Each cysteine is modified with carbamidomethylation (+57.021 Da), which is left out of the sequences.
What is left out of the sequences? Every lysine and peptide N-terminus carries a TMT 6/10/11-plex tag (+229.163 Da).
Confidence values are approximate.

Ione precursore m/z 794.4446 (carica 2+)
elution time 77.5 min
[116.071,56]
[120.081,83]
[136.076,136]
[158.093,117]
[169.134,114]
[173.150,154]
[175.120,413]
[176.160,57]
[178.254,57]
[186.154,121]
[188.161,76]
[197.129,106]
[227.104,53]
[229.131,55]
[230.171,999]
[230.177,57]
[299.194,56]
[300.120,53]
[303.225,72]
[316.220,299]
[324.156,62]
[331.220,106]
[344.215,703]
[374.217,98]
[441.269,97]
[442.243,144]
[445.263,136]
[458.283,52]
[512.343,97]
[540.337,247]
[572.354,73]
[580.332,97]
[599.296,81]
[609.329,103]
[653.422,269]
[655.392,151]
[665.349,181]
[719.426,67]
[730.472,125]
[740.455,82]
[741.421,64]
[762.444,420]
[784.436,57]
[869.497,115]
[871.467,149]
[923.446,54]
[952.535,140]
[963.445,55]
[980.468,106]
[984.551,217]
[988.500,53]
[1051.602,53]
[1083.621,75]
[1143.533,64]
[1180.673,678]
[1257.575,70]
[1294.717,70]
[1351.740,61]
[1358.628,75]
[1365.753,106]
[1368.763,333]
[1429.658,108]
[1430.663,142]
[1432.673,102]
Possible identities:
  NPVLSEM(+15.99)VVGAAR (firm, 99%)
Mass error: +5.9 ppm | Share of listed intensity explained: 59% | Backbone bonds with an ion: 9 of 12 | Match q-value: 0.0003 | Source protein: Carbon monoxide dehydrogenase (Dhaf_2798, B8FXA3) | Position in protein: 283-295 | Cleavage: one end was not made by the enzyme | Order not shown by the fragments: G10-A12
Marked peaks:
[116.071,56] ?
[120.081,83] ?
[136.076,136] ?
[158.093,117] y1-NH3
[169.134,114] ?
[173.150,154] ?
[175.120,413] y1
[176.160,57] ?
[178.254,57] ?
[186.154,121] ?
[188.161,76] ?
[197.129,106] ?
[227.104,53] ?
[229.131,55] y2-NH3
[230.171,999] cleaved tag
[230.177,57] ?
[299.194,56] ?
[300.120,53] ?
[303.225,72] ?
[316.220,299] a1
[324.156,62] ?
[331.220,106] ?
[344.215,703] b1
[374.217,98] y4
[441.269,97] b2
[442.243,144] ?
[445.263,136] ?
[458.283,52] ?
[512.343,97] a3
[540.337,247] b3
[572.354,73] y6
[580.332,97] ?
[599.296,81] ?
[609.329,103] ?
[653.422,269] b4
[655.392,151] y7-CH4SO
[665.349,181] ?
[719.426,67] ?
[730.472,125] ?
[740.455,82] b5
[741.421,64] ?
[762.444,420] p-CH4SO^2
[784.436,57] y8-CH4SO
[869.497,115] b6
[871.467,149] y9-CH4SO
[923.446,54] ?
[952.535,140] b7-CH4SO
[963.445,55] ?
[980.468,106] ?
[984.551,217] y10-CH4SO
[988.500,53] ?
[1051.602,53] b8-CH4SO
[1083.621,75] y11-CH4SO
[1143.533,64] ?
[1180.673,678] y12-CH4SO
[1257.575,70] ?
[1294.717,70] ?
[1351.740,61] ?
[1358.628,75] ?
[1365.753,106] ?
[1368.763,333] ?
[1429.658,108] ?
[1430.663,142] ?
[1432.673,102] ?

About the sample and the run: Source organism: Desulfitobacterium hafniense DCB-2. The sample: strain: DCB-2; material: cells; extract: OFF-Gel peptide fraction; fraction: 07. Digest: trypsin. The mass spectrometer used was Orbitrap Fusion Lumos, with HCD as the fragmentation method.